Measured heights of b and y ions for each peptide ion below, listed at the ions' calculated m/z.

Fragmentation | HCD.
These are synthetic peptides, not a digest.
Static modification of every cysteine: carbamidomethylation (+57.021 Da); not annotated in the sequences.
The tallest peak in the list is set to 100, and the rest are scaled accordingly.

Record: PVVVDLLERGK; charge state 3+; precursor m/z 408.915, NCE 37
'1028.610': 4 "y9" | '929.541': 40 "y8" | '830.473': 80 "y7" | '715.446': 59 "y6" | '602.362': 94 "y5"
'511.306': 8 "b9++" | '510.292': 34 "b5" | '489.278': 97 "y4" | '465.274': 5 "y8++" | '415.740': 4 "y7++"
'395.265': 13 "b4" | '360.235': 31 "y3" | '358.227': 7 "y6++" | '301.685': 6 "y5++" | '296.197': 53 "b3"
'204.134': 11 "y2" | '197.128': 100 "b2" | '180.621': 2 "y3++" | '147.113': 3 "y1"

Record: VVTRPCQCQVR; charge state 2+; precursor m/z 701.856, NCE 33
'1228.593': 30 "b10" | '1129.524': 16 "b9" | '1001.466': 12 "b8" | '947.419': 100 "y7" | '841.435': 13 "b7"
'602.787': 16 "y9++" | '474.213': 40 "y7++" | '456.293': 37 "b4" | '274.187': 11 "y2" | '199.144': 35 "b2"
'175.119': 80 "y1"

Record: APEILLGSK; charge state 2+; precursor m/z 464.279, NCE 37
'856.514': 11 "y8" | '759.461': 93 "y7" | '630.419': 91 "y6" | '524.308': 1 "b5" | '517.334': 77 "y5"
'428.761': 71 "y8++" | '411.224': 4 "b4" | '404.250': 96 "y4" | '298.140': 22 "b3" | '291.166': 100 "y3"
'234.145': 33 "y2" | '169.097': 40 "b2" | '147.113': 29 "y1"

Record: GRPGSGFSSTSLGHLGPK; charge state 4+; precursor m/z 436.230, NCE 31
'996.547': 2 "y10" | '909.515': 13 "y9" | '833.390': 1 "b9" | '808.468': 45 "y8" | '746.358': 4 "b8"
'721.436': 31 "y7" | '659.326': 28 "b7" | '608.352': 75 "y6" | '551.330': 12 "y5" | '542.293': 15 "y11++"
'512.258': 100 "b6" | '498.777': 13 "y10++" | '455.261': 24 "y9++" | '414.271': 21 "y4" | '404.737': 21 "y8++"
'373.683': 9 "b8++" | '368.204': 7 "b4" | '361.221': 13 "y7++" | '330.167': 22 "b7++" | '304.679': 7 "y6++"
'301.187': 29 "y3" | '276.169': 2 "y5++" | '256.632': 8 "b6++" | '244.166': 11 "y2" | '228.122': 3 "b5++"
'214.130': 15 "b2" | '147.113': 10 "y1"

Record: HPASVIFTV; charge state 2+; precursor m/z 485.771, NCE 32
'853.457': 7 "b8" | '752.409': 49 "b7" | '605.341': 100 "b6" | '492.257': 49 "b5" | '427.232': 5 "b8++"
'393.188': 8 "b4" | '306.156': 5 "b3" | '235.119': 57 "b2" | '219.134': 82 "y2" | '118.086': 40 "y1"
'110.071': 28 "imm(H)"

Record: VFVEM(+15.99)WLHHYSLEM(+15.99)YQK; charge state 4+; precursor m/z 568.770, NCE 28
'1214.551': 4 "y9" | '1077.492': 6 "y8" | '1013.464': 6 "y15++" | '963.929': 31 "y14++" | '914.429': 10 "y7"
'899.408': 23 "y13++" | '844.401': 4 "b13++" | '827.397': 11 "y6" | '825.890': 17 "y12++" | '779.879': 2 "b12++"
'732.851': 8 "y11++" | '725.001': 56 "y16+++" | '723.337': 6 "b11++" | '714.313': 16 "y5" | '676.309': 100 "y10++"
'675.978': 73 "y15+++" | '642.955': 15 "y14+++" | '622.291': 4 "b5" | '607.779': 12 "y9++" | '599.941': 9 "y13+++"
'598.289': 4 "b9++" | '585.270': 13 "y4" | '539.250': 4 "y8++" | '438.235': 7 "y3" | '275.171': 3 "y2"
'247.144': 39 "b2" | '159.090': 9 "imm(W)" | '147.113': 11 "y1"

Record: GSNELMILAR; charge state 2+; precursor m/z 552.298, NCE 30
'959.534': 7 "y8" | '845.491': 21 "y7" | '716.449': 63 "y6" | '632.271': 2 "b6" | '603.365': 100 "y5"
'501.230': 5 "b5" | '472.324': 39 "y4" | '388.146': 11 "b4" | '359.240': 25 "y3" | '259.104': 6 "b3"
'246.156': 15 "y2" | '175.119': 9 "y1" | '145.061': 4 "b2"

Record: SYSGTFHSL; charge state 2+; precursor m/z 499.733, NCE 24
'748.362': 100 "y7" | '661.330': 18 "y6" | '604.309': 3 "y5" | '503.261': 3 "y4" | '456.217': 4 "y8++"
'374.685': 2 "y7++" | '356.193': 4 "y3" | '338.135': 6 "b3" | '251.103': 33 "b2" | '219.134': 2 "y2"